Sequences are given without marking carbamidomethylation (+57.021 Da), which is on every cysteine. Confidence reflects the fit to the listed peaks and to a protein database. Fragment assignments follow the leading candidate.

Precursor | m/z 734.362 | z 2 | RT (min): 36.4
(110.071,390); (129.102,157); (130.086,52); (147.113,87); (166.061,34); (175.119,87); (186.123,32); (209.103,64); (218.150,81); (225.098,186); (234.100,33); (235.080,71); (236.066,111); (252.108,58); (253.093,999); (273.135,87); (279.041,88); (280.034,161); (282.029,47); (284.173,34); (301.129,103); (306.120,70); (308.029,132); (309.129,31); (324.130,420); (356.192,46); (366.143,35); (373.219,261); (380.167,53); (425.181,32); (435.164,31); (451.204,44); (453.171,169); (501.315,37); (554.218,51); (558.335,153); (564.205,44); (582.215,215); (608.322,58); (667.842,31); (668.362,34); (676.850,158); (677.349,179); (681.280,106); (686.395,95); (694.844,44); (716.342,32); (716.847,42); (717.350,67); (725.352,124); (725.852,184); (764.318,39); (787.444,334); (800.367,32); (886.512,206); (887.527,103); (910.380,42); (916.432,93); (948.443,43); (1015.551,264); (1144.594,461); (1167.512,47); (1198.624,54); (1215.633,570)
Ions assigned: 175.119 (y1+) | 373.219 (y3+) | 501.315 (y4+) | 558.335 (y5+) | 686.395 (y6+) | 787.444 (y7+) | 886.512 (y8+) | 1015.551 (y9+) | 1144.594 (y10+) | 1215.633 (y11+) | 608.322 (y11++) | 676.850 (y12++) | 253.093 (b2+) | 324.130 (b3+) | 453.171 (b4+) | 582.215 (b5+) | 681.280 (b6+) | 356.192 (y3-NH3+) | 667.842 (y12-H2O++) | 235.080 (b2-H2O+) | 306.120 (b3-H2O+) | 435.164 (b4-H2O+) | 564.205 (b5-H2O+) | 764.318 (b7-H2O+) | 225.098 (a2+) | 425.181 (a4+) | 554.218 (a5+) | 725.352 (precursor-H2O++) | 725.852 (precursor-NH3++) | 186.123 (internal-GK) | 209.103 (internal-HA) | 110.071 (immonium H) | 677.349 (y12++ 13C)
Matches:
1. DHAEEVTQGKPTR, probability 99%
Mods: none
Calculated mass: 1466.7114 Da
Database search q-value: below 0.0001
From protein: Mediator of DNA damage checkpoint protein 1 (Mdc1, Q5PSV9)
Observed mass: 1466.709 Da
Stretches of unproven order: P11-T12

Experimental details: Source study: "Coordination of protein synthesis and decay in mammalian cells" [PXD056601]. Source organism: Mus musculus. Digestion was done with trypsin. Instrument and fragmentation method: Orbitrap Exploris 480, HCD.